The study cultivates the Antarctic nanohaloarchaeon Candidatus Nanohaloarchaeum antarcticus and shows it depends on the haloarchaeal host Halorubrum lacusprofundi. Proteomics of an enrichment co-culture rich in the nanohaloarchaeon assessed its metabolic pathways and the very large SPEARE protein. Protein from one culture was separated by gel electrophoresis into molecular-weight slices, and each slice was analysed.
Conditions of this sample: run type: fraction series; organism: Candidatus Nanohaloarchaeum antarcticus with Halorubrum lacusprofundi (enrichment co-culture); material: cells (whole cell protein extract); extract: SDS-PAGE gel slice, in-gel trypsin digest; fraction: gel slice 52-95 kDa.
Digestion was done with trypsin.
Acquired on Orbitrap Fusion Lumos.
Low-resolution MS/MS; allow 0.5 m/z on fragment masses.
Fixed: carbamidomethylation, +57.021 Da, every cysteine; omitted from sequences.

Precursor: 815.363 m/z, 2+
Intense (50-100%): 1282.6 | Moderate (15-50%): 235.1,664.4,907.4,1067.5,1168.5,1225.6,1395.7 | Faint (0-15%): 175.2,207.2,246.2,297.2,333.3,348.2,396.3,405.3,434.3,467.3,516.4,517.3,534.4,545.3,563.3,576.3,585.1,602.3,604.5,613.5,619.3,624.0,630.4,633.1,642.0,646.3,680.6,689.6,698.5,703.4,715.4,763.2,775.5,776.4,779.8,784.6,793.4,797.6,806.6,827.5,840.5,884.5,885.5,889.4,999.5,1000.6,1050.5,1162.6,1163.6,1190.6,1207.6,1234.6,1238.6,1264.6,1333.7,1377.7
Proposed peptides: {"AYLGGTCNETETSAR": 0.99}
Elemental formula: C65H104N20O27S
Monoisotopic mass: 1628.7100 Da
Explained intensity: 77%
Bond coverage: 12 of 14
Measured neutral mass: 1628.711 Da
Assigned peaks: 175.2: y1; 246.2: y2; 333.3: y3; 434.3: y4; 664.4: y6; 793.4: y7; 907.4: y8; 1067.5: y9; 534.4: y9²⁺; 1168.5: y10; 1225.6: y11; 1282.6: y12; 642.0: y12²⁺; 1395.7: y13; 698.5: y13²⁺; 235.1: b2; 348.2: b3; 405.3: b4; 646.3: y6-H2O; 775.5: y7-H2O; 889.4: y8-H2O; 1207.6: y11-H2O; 1264.6: y12-H2O; 1377.7: y13-H2O; 207.2: a2; 563.3: y5 or b6; 806.6: parent-H2O²⁺